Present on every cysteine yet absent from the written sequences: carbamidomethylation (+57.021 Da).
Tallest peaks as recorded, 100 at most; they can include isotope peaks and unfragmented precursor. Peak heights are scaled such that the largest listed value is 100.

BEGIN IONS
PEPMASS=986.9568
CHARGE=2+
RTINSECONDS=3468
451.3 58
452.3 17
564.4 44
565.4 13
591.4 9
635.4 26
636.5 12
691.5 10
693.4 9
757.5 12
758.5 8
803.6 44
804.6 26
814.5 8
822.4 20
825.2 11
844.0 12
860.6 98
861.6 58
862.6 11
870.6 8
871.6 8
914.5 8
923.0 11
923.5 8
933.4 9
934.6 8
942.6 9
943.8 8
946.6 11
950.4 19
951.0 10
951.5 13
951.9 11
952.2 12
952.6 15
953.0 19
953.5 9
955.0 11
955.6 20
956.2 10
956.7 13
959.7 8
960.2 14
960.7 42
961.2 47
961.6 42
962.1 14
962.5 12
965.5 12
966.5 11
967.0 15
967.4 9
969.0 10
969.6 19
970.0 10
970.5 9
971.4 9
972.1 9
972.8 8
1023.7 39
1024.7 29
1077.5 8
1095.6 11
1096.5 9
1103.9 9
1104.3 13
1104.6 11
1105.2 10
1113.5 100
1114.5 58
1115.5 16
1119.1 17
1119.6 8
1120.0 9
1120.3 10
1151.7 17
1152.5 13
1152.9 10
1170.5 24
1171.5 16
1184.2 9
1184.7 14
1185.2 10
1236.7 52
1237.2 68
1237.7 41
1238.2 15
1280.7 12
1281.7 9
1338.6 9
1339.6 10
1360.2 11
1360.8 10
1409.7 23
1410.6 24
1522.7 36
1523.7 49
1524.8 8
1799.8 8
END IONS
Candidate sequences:
#1 (ac)-STDAEM(ox)EQYGPAAIYLR (0.99)
Modified residues: acetylation on the N-terminus and oxidation on M6
Calculated mass: 1971.8884 Da
Precursor mass error: +5.4 ppm
Explained intensity: 45%
Cleavages seen: 9 of 16
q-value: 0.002
Order not fixed by the main ion series: S1-D3, A4-M6, P11-A12, Y15-R17
Annotation: 451.3 is y_3 | 564.4 is y_4 | 635.4 is y_5 | 803.6 is y_7 | 860.6 is y_8 | 1023.7 is y_9 | 1151.7 is y_10 | 1280.7 is y_11 | 814.5 is y_14 2+ | 693.4 is b_6 | 822.4 is b_7 | 950.4 is b_8 | 1113.5 is b_9 | 1170.5 is b_10 | 1338.6 is b_12 | 1409.7 is b_13 | 1522.7 is b_14 | 933.4 is b_8-NH3 | 1095.6 is b_9-H2O | 1152.5 is b_10-H2O | 452.3 is y_3 iso1 | 565.4 is y_4 iso1 | 636.5 is y_5 iso1 | 804.6 is y_7 iso1 | 861.6 is y_8 iso1 | 1024.7 is y_9 iso1 | 1096.5 is b_9-H2O iso1 | 1114.5 is b_9 iso1 | 1171.5 is b_10 iso1 | 1281.7 is y_11 iso1

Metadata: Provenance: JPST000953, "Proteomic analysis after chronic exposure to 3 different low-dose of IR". The sample: organism: Oryzias latipes; material: whole body. Peptides were generated by digestion with trypsin. Fragment m/z values are accurate only to about 0.5.